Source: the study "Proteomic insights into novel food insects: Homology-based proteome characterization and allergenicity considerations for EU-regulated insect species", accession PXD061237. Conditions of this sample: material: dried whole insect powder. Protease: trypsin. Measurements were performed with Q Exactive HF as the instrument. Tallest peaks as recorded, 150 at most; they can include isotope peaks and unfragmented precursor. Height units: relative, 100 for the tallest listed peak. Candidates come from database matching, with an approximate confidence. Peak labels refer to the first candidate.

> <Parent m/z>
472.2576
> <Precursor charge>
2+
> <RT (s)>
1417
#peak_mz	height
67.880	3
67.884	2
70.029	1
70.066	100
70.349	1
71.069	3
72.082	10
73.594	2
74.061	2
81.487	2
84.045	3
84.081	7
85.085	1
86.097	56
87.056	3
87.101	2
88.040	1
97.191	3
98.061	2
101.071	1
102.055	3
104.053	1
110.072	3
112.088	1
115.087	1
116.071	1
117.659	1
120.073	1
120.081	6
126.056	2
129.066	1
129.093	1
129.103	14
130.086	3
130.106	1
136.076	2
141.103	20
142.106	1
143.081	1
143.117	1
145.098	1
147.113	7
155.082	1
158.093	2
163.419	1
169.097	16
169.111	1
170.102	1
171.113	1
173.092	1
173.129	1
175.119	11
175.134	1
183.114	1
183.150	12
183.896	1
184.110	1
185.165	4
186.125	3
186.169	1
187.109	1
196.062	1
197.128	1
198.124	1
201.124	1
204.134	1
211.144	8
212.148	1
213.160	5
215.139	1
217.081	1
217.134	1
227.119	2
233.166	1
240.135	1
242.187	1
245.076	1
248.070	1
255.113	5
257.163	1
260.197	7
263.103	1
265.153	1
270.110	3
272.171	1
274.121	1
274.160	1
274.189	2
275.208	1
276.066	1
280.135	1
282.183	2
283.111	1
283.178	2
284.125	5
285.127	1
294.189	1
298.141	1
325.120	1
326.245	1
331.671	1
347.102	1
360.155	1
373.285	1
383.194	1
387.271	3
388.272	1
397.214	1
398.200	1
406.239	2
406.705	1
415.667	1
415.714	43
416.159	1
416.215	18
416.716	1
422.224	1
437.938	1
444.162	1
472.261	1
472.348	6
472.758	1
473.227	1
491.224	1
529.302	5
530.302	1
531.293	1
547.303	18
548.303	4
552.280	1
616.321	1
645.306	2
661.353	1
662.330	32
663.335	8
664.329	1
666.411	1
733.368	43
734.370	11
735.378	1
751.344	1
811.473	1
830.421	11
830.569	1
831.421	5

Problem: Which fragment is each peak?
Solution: 70.07 is immonium P; 71.07 is immonium P iso1; 72.08 is immonium V; 86.10 is immonium L/I; 87.10 is immonium L/I iso1; 112.09 is immonium R-NH3; 141.10 is int PA-CO; 142.11 is int PA-CO iso1; 158.09 is y1-NH3; 169.10 is int PA; 170.10 is int PA iso1; 175.12 is y1; 183.15 is a2; 185.17 is int IV-CO; 186.17 is int IV-CO iso1; 211.14 is b2; 212.15 is b2 iso1; 213.16 is int IV; 248.07 is int N(+0.98)C(+57.02)-CO; 257.16 is y2-NH3; 274.12 is int C(+57.02)I; 274.19 is y2; 276.07 is int N(+0.98)C(+57.02); 282.18 is b3; 284.13 is int PAN(+0.98); 285.13 is int PAN(+0.98) iso1; 331.67 is y5++; 347.10 is int AN(+0.98)C(+57.02); 387.27 is y3; 388.27 is y3 iso1; 415.71 is y7++; 416.22 is y7++ iso1; 416.72 is y7++ iso2; 547.30 is y4; 548.30 is y4 iso1; 645.31 is y5-NH3; 662.33 is y5; 663.34 is y5 iso1; 733.37 is y6; 734.37 is y6 iso1; 735.38 is y6 iso2; 830.42 is y7; 831.42 is y7 iso1

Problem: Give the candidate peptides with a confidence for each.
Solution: {"LPAN(+0.98)C(+57.02)IVR": "99%"}

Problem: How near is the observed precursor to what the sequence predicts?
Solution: Referenced to the computed m/z of 472.2551, the error is +5.3 ppm.

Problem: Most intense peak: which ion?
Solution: m/z 70.066, ion immonium P, the immonium ion of proline.

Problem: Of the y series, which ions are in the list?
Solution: y1, y2, y3, y4, y5, y6 and y7.

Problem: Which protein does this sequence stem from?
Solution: Vitellogenin B (A0A4Y5R7W2, Locusta migratoria), residues 1215 to 1222.